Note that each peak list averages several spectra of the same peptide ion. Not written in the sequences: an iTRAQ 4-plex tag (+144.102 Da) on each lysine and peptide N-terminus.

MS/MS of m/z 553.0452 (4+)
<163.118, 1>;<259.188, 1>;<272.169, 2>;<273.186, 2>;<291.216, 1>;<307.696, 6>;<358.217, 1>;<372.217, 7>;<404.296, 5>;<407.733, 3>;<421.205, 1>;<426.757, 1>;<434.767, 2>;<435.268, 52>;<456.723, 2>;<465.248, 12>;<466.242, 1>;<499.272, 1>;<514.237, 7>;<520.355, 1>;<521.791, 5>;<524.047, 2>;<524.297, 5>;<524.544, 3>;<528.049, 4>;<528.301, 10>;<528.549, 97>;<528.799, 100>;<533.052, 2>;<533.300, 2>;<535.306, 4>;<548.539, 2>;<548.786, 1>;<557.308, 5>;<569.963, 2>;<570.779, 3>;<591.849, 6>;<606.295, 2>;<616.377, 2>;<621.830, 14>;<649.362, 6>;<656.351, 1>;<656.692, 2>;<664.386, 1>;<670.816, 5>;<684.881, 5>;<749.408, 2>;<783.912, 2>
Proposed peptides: {"KQS[+79.9663]EADLAEPRPDLK": 0.99}
Modified residues: phosphorylation on S3
Elemental formula: C84[13C]9H158N24[15N]3O32P
Cleavages seen: 11 of 14
Source protein: Layilin (Layn, Q8C351)
Order taken from the database: K1-Q2, P10-R11, P12-D13
Matched peaks:
<163.118, 1> ?;<259.188, 1> ?;<272.169, 2> ?;<273.186, 2> b(2)^2+;<291.216, 1> y(1);<307.696, 6> b(3)-H3PO4^2+;<358.217, 1> ?;<372.217, 7> b(4)-H3PO4^2+;<404.296, 5> y(2);<407.733, 3> b(5)-H3PO4^2+;<421.205, 1> b(4)^2+;<426.757, 1> y(6)-NH3^2+;<434.767, 2> ?;<435.268, 52> y(6)^2+;<456.723, 2> b(5)^2+;<465.248, 12> b(6)-H3PO4^2+;<466.242, 1> int PRPD;<499.272, 1> ?;<514.237, 7> b(6)^2+;<520.355, 1> ?;<521.791, 5> b(7)-H3PO4^2+;<524.047, 2> ?;<524.297, 5> ?;<524.544, 3> ?;<528.049, 4> ?;<528.301, 10> ?;<528.549, 97> p-H3PO4^4+;<528.799, 100> p-H3PO4^4+ isotope;<533.052, 2> ?;<533.300, 2> ?;<535.306, 4> y(8)^2+;<548.539, 2> p-H2O^4+;<548.786, 1> p-NH3^4+;<557.308, 5> b(8)-H3PO4^2+;<569.963, 2> ?;<570.779, 3> b(7)^2+;<591.849, 6> y(9)^2+;<606.295, 2> b(8)^2+;<616.377, 2> y(4);<621.830, 14> b(9)-H3PO4^2+;<649.362, 6> y(10)^2+;<656.351, 1> ?;<656.692, 2> ?;<664.386, 1> ?;<670.816, 5> b(9)^2+;<684.881, 5> y(11)^2+;<749.408, 2> y(12)^2+;<783.912, 2> y(13)-H3PO4^2+

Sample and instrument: Sampled organism(s): Mus musculus. Note that fragmentation was by HCD.